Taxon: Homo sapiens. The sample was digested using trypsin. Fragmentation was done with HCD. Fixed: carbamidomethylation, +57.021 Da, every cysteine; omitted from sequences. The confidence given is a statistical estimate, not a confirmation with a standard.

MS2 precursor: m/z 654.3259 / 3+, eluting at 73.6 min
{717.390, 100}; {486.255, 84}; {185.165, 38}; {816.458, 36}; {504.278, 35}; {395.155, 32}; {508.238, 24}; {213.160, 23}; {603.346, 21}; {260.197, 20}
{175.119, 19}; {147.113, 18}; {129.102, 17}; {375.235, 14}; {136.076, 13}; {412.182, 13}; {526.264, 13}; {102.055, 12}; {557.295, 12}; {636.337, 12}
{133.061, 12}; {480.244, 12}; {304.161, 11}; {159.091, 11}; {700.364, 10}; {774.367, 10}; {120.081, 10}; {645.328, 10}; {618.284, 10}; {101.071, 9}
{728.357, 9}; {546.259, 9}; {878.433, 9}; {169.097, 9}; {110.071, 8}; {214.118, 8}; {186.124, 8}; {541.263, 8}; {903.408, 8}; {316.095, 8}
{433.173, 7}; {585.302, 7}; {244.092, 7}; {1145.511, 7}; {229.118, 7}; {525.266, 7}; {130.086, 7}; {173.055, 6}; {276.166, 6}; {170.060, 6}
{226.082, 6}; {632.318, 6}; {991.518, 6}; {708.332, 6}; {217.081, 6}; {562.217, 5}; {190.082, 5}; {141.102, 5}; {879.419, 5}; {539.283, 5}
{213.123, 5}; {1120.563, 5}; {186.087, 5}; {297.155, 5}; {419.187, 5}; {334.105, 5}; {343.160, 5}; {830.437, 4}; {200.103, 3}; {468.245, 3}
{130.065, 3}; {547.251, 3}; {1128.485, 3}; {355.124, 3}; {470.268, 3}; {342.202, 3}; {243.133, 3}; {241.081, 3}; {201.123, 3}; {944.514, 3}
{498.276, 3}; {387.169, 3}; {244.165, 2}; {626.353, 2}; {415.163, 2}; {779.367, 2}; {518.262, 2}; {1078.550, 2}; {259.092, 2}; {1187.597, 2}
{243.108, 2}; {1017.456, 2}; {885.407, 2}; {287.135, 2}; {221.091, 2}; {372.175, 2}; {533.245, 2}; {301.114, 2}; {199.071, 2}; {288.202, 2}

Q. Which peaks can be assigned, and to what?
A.
m/z 717.390: y6
m/z 185.165: a2
m/z 816.458: y7
m/z 504.278: y4
m/z 213.160: b2
m/z 603.346: y5
m/z 175.119: y1
m/z 375.235: y3
m/z 102.055: imm. E
m/z 700.364: y6-NH3
m/z 774.367: b7
m/z 645.328: b6
m/z 101.071: imm. Q
m/z 546.259: b5
m/z 903.408: b8
m/z 316.095: int. EGM[Oxidation]-H2O
m/z 433.173: int. EGM[Oxidation]V
m/z 585.302: y10-H2O 2+
m/z 1145.511: b10
m/z 276.166: y2
m/z 334.105: int. EGM[Oxidation]
m/z 343.160: int. NVE
m/z 1128.485: b10-NH3
m/z 342.202: b3
m/z 944.514: y8
m/z 518.262: a5
m/z 1187.597: y10
m/z 1017.456: b9
m/z 885.407: b8-H2O

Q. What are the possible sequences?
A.
1) VLEGM[Oxidation]VEENQVNVEVTR | very high, 99%

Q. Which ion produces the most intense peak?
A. m/z 717.390 is assigned as y6, that is, the last 6 residues (NVEVTR), charge 1+.

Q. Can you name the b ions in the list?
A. b2, b3, b5, b6, b7, b8, b9 and b10.

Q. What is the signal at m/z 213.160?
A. You are looking at b2 at m/z 213.160, which corresponds to the first 2 residues (VL), charge 1+.